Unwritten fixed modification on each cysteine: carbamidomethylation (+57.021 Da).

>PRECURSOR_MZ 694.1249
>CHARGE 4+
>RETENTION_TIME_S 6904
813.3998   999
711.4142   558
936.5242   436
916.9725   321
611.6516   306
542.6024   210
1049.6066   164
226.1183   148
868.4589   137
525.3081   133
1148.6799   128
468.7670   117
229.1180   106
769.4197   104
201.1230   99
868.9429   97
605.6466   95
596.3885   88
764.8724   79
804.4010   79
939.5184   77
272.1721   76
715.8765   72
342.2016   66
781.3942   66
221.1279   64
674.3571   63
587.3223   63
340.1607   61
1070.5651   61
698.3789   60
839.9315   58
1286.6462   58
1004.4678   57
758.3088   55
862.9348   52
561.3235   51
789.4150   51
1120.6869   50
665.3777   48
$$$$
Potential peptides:
1) RNVLLDPQLVPGGGASEMAVAHALTEK, 0.90
Modifications: none
Elemental formula: C120H201N35O38S
Calculated monoisotopic mass: 2772.4592 Da
Precursor error: +4.1 ppm
Intensity explained: 71%
From protein: T-complex protein 1 subunit gamma (CCT3, P49368)
Position in protein: 399-425
Protein's organism: Homo sapiens
Observed mass: 2772.470 Da
Labelled peaks:
ion	m/z
internal LD-CO	201.1230
internal PQ	226.1183
internal LD	229.1180
internal PGGGA	340.1607
internal LLD	342.2016
b8++	468.7670
b9++	525.3081
y17+++	542.6024
y5	561.3235
b5	596.3885
y6	698.3789
b6	711.4142
y16++	764.8724
y7	769.4197
y17-H2O++	804.4010
y17++	813.3998
y18++	862.9348
b8	936.5242
y9	939.5184
b9	1049.6066
y10	1070.5651
a10	1120.6869
b10	1148.6799
y12	1286.6462

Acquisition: The sample originates from Homo sapiens. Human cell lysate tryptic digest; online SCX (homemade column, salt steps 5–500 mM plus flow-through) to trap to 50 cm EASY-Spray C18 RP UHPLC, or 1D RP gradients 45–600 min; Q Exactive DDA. Conditions of this sample: material: cell lysate tryptic digest; method: 1D RP UHPLC-MS/MS, 180 min gradient. Fragmentation | HCD.